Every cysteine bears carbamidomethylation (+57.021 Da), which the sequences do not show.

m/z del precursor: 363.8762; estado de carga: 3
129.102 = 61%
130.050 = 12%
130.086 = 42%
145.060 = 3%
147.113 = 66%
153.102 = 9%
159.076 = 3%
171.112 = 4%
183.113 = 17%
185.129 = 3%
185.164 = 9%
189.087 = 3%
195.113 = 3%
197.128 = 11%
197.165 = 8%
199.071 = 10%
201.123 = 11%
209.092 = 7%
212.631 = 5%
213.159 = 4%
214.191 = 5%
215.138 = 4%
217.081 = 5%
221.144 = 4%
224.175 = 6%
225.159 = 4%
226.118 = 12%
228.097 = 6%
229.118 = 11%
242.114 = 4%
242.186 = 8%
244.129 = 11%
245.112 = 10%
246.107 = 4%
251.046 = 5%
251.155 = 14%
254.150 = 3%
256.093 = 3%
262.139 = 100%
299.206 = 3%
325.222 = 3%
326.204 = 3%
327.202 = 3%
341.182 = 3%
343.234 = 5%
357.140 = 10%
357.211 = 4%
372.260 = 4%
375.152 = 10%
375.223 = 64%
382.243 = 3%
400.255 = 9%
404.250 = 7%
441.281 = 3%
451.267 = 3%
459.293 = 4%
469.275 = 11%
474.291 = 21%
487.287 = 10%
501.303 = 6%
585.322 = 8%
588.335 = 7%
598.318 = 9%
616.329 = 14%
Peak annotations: 147.113 -> y_1 +K, 262.139 -> y_2 +D, 375.223 -> y_3 +L, 474.291 -> y_4 +V, 242.186 -> b_2 +KL, 343.234 -> b_3 +T, 400.255 -> b_4 +G, 487.287 -> b_5 +S, 616.329 -> b_6 +E, 129.102 -> y_1-H2O, 130.086 -> y_1-NH3, 244.129 -> y_2-H2O, 245.112 -> y_2-NH3, 357.211 -> y_3-H2O, 585.322 -> y_5-H2O, 224.175 -> b_2-H2O, 225.159 -> b_2-NH3, 325.222 -> b_3-H2O, 326.204 -> b_3-NH3, 382.243 -> b_4-H2O, 469.275 -> b_5-H2O, 598.318 -> b_6-H2O, 214.191 -> a_2, 372.260 -> a_4, 459.293 -> a_5, 588.335 -> a_6, 145.060 -> int. GS, 159.076 -> int. TG, 185.164 -> int. VL-CO, 189.087 -> int. SE-CO, 197.128 -> int. LT-H2O, 199.071 -> int. SE-H2O, 201.123 -> int. EV-CO, 213.159 -> int. VL, 215.138 -> int. LT, 217.081 -> int. SE, 228.097 -> int. TGS-H2O, 229.118 -> int. EV, 246.107 -> int. TGS, 375.152 -> int. TGSE
Candidate peptides: {"KLTGSEVLDK": 0.99}
Modifications: none | Molecular formula: C47H84N12O17 | Mass error: -0.9 ppm | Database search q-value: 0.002 | Peptide ends: one end was not made by the enzyme

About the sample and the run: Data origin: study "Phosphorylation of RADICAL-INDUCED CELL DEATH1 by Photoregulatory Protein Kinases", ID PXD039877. Source organism: Arabidopsis thaliana. Recorded for this sample: material: recombinant GST-RCD1 protein; treatment: in vitro kinase assay with GST-PPK3; extract: TiO2 phosphopeptide enrichment. The proteins were cleaved with trypsin. The fragmentation method was HCD, and the measurements were made on Q Exactive HF.